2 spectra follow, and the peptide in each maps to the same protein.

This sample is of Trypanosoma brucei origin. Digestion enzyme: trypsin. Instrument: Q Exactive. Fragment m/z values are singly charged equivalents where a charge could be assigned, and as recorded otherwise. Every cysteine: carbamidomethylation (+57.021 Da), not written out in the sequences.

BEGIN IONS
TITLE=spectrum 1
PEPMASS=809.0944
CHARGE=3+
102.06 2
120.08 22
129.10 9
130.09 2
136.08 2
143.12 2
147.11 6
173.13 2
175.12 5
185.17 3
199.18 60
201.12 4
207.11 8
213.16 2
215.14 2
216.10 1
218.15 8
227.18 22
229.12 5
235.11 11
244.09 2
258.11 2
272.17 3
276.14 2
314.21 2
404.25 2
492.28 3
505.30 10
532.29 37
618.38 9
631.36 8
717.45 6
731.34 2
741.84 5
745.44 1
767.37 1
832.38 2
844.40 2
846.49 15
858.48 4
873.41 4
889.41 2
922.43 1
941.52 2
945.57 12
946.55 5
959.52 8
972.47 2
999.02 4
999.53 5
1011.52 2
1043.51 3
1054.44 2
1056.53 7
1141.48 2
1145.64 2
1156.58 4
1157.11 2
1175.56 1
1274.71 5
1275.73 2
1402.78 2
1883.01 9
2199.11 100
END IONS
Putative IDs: {"LLSDDGSSTFKESIVEVITSVAK": "99%"}
Marked peaks: 147.11 [y1 +K] | 218.15 [y2 +A] | 404.25 [y4 +SV] | 505.30 [y5 +T] | 618.38 [y6 +I] | 717.45 [y7 +V] | 846.49 [y8 +E] | 945.57 [y9 +V] | 1274.71 [y12 +ESI] | 941.52 [y18++] | 999.02 [y19++ +D] | 1056.53 [y20++ +D] | 2199.11 [y21 +S] | 1156.58 [y22++ +L] | 227.18 [b2 +LL] | 314.21 [b3 +S] | 1011.52 [b19++] | 129.10 [y1-H2O] | 130.09 [y1-NH3] | 201.12 [y2-NH3] | 199.18 [a2] | 185.17 [int. IV-CO] | 213.16 [int. IV] | 215.14 [int. IT] | 229.12 [int. VE] | 102.06 [imm(E)] | 120.08 [imm(F)]

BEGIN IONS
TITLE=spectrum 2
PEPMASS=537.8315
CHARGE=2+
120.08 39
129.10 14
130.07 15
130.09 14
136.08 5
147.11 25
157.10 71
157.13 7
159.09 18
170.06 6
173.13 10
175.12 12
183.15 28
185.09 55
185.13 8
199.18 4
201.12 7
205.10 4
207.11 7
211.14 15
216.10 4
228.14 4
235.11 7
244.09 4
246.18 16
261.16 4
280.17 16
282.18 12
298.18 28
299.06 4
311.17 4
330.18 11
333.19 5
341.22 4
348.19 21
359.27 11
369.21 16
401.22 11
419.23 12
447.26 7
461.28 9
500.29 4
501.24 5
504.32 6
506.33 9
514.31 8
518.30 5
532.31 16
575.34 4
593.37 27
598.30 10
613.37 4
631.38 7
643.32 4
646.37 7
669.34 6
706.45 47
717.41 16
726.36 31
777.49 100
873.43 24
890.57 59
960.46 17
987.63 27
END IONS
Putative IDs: {"SPLALSFLVK": "99%"}
Marked peaks: 147.11 [y1 +K] | 246.18 [y2 +V] | 359.27 [y3 +L] | 506.33 [y4 +F] | 593.37 [y5 +S] | 706.45 [y6 +L] | 777.49 [y7 +A] | 890.57 [y8 +L] | 987.63 [y9 +P] | 185.09 [b2 +SP] | 298.18 [b3 +L] | 369.21 [b4 +A] | 129.10 [y1-H2O] | 130.09 [y1-NH3] | 280.17 [b3-H2O] | 157.10 [a2] | 341.22 [a4] | 157.13 [int. LA-CO] | 173.13 [int. LS-CO] | 183.15 [int. PL-CO] | 185.13 [int. LA] | 201.12 [int. LS] | 207.11 [int. SF-CO] | 211.14 [int. PL] | 235.11 [int. SF] | 261.16 [int. FL] | 282.18 [int. PLA] | 330.18 [int. LSF-H2O] | 348.19 [int. LSF] | 419.23 [int. ALSF] | 447.26 [int. SFLV] | 461.28 [int. LSFL] | 120.08 [imm(F)]

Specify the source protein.
Coatomer subunit gamma (Tb11.01.3740, Q382Z1).

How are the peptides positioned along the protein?
SPLALSFLVK (225-234), LLSDDGSSTFKESIVEVITSVAK (405-427).

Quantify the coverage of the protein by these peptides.
Residues covered: 33; residues in the protein: 878; coverage: 4%.